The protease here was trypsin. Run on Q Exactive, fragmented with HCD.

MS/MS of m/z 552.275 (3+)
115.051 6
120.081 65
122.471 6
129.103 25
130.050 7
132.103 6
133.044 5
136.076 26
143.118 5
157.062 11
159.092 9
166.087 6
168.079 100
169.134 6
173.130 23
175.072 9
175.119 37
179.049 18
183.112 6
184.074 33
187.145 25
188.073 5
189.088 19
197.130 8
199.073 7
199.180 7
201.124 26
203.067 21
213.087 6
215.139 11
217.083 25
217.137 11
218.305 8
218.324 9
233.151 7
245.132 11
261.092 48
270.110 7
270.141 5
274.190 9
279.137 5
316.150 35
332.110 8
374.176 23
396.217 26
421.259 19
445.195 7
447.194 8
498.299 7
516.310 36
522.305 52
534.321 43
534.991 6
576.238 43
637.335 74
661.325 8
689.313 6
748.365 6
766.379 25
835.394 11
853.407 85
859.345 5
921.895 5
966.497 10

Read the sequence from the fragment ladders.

With m/z 552.275 and charge 3+, the precursor has a neutral mass of 1653.803 Da.

y series, read from the C-terminus, starting from water plus a proton (19.018):
y1 175.119: +156.101 = R
y2 274.190: +99.071 = V
y3 421.259: +147.069 = F
y4 522.305: +101.046 = T
y5 637.335: +115.030 = D
y6 766.379: +129.044 = E
y7 853.407: +87.028 = S
y8 966.497: +113.090 = L/I
How far from the last y ion to MH+? 688.31 = an unassigned stretch

b ions: N-terminus first, starting mass one proton (1.007):
b2 203.067: +202.060 = a gap that could be A + M, or D + S
b3 316.150: +113.083 = L/I
b4 447.194: +131.044 = M
b5 576.238: +129.044 = E
b6 689.313: +113.075 = L/I

Reading, N- to C-terminus: <202.060>LMELLSEDTFVR (unresolved stretches are given as masses). L stands for leucine or isoleucine, which have the same mass.

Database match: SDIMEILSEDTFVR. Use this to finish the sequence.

202.060: SD, 202.059 by calculation
Its calculated mass is 1653.792 Da, and the precursor gives 1653.803.

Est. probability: 99%
Annotated peaks: imm(F) 120.081, int(LS-CO) 173.130, a2 175.072, y1 175.119, int(LS-H2O) 183.112, int(SE-CO) 189.088, int(SE-H2O) 199.073, int(LS) 201.124, b2 203.067, int(SE) 217.083, int(IM-CO) 217.137, int(IM) 245.132, int(ME) 261.092, y2 274.190, b3 316.150, int(SED) 332.110, int(IME) 374.176, y3 421.259, int(LSED) 445.195, b4 447.194, y4 522.305, b5 576.238, y5 637.335, y11-H2O^2+ 661.325, b6 689.313, y6-H2O 748.365, y6 766.379, y7-H2O 835.394, y7 853.407, y8 966.497